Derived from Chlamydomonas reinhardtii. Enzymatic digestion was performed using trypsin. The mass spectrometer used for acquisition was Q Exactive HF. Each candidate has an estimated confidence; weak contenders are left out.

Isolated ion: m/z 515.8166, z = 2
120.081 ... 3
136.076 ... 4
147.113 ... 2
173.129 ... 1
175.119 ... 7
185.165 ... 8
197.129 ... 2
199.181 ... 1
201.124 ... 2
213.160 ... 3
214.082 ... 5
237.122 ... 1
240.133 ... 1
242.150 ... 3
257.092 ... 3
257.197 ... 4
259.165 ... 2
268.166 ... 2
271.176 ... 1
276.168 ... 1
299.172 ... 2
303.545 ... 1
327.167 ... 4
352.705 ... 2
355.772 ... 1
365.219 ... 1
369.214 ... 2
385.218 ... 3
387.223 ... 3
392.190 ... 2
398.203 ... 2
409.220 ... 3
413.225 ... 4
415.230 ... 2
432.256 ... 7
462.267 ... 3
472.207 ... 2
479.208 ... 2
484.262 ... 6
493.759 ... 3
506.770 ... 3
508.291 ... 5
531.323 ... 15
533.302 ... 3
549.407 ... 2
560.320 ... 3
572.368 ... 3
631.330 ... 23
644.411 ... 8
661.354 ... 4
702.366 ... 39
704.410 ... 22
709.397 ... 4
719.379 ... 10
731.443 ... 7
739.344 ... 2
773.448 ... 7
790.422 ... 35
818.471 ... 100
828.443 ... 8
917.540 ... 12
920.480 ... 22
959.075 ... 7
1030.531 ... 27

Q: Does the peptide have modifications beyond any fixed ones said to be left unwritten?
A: No, none.

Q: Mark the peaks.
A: 818.471 = y8 | 531.323 = y5 | 917.540 = y9 | 644.411 = y6 | 185.165 = a2 | 731.443 = y7 | 175.119 = y1 | 432.256 = y4 | 213.160 = b2 | 387.223 = b4 | 415.230 = y4-17 | 369.214 = b4-18

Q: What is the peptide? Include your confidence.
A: LVSSLVLSGR - near certain, 99%

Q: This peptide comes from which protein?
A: Uncharacterized protein (CHLRE_10g443850v5, A0A2K3DAN9), residues 469 to 478.

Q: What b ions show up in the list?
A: b2 and b4.

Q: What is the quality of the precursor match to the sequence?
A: Theoretical m/z 515.8164; mass error +0.4 ppm.